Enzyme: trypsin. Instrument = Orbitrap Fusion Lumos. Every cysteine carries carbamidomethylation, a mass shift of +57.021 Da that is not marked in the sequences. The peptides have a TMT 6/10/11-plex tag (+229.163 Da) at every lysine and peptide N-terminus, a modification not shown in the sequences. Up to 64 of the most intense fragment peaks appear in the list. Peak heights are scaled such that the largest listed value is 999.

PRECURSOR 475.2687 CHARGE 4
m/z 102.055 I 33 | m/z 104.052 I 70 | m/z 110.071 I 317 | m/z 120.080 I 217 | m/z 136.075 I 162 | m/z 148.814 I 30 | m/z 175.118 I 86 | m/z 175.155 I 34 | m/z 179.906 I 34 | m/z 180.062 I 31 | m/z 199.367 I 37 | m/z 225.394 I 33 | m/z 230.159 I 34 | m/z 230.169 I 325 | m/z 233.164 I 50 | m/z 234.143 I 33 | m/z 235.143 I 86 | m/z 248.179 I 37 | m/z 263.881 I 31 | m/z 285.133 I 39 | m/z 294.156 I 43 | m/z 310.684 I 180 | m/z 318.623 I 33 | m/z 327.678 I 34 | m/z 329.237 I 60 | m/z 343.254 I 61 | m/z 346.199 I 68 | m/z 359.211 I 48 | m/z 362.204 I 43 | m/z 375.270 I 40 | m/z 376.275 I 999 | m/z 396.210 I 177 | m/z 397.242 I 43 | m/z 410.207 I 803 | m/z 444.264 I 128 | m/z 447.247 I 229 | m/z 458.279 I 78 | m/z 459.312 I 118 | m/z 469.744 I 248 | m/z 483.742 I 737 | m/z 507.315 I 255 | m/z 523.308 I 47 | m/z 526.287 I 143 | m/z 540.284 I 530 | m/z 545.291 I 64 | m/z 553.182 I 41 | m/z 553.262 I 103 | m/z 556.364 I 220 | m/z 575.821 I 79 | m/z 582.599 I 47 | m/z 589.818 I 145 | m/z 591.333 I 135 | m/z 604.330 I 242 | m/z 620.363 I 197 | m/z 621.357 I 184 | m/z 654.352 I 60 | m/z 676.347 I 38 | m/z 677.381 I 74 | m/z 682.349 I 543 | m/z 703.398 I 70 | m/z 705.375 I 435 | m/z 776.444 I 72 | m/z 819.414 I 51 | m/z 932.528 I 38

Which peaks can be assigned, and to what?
[(376.275, "y1 +K"), (507.315, "y2 +M"), (621.357, "y3 +N"), (677.381, "y9^2+"), (359.211, "b1 +E"), (545.291, "b2 +W"), (682.349, "b3 +H"), (819.414, "b4 +H"), (410.207, "b4^2+"), (483.742, "b5^2+ +F"), (540.284, "b6^2+ +L"), (589.818, "b7^2+ +V"), (604.330, "y3-NH3"), (703.398, "y4-NH3"), (458.279, "y6-NH3^2+"), (654.352, "a3"), (285.133, "internal HF"), (102.055, "E immonium"), (104.052, "M immonium"), (110.071, "H immonium"), (120.080, "F immonium"), (230.169, "whole tag")]

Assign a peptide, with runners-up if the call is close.
EWHHFLVVNMK
Confidence: very strong, 99%

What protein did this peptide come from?
Phosphatidylethanolamine-binding protein 1 (PEBP1, A0ABI7Z938), residues 126 to 136.